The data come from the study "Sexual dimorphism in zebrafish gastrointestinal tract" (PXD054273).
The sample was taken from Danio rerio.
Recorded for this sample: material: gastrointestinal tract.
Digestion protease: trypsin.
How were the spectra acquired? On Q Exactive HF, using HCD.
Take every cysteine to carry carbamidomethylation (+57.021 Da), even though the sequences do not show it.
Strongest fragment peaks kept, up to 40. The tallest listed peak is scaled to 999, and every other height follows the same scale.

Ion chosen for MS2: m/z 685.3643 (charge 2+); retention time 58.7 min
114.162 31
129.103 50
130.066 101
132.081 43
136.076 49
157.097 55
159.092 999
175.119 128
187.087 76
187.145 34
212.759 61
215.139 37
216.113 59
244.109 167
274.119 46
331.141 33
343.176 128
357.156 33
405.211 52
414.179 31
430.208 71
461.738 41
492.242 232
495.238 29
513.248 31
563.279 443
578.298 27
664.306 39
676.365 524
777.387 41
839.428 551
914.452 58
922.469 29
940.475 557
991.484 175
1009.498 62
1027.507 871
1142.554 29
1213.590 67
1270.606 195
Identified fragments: imm W at 159.092, y1 at 175.119, a2 at 187.145, b2 at 215.139, y8-NH3++ at 513.248, y9++ at 578.298, y5 at 664.306, precursor-H2O++ at 676.365, y6 at 777.387, y7 at 914.452
Peptide: TILQHLSESWR - fairly confident, 95%
Theoretical neutral mass: 1368.7150 Da; Precursor error: -0.7 ppm; Share of listed intensity explained: 30%; Backbone bonds with an ion: 5 of 10; Protein: Pre-mRNA-processing-splicing factor 8 (prpf8, A0A8M2B4I2); Taxon: Danio rerio; Order taken from the database: T1-I2, L3-Q4, S7-W10
Probable second peptide in the scan: VGWSTYLASTER/2 at m/z 685.34, with b2 at 157.097, b3 at 343.176, y3 at 405.211, b4 at 430.208, y4 at 492.242, y5 at 563.279, y7 at 839.428, y8 at 940.475, y9 at 1027.507, y10 at 1213.590, y11 at 1270.606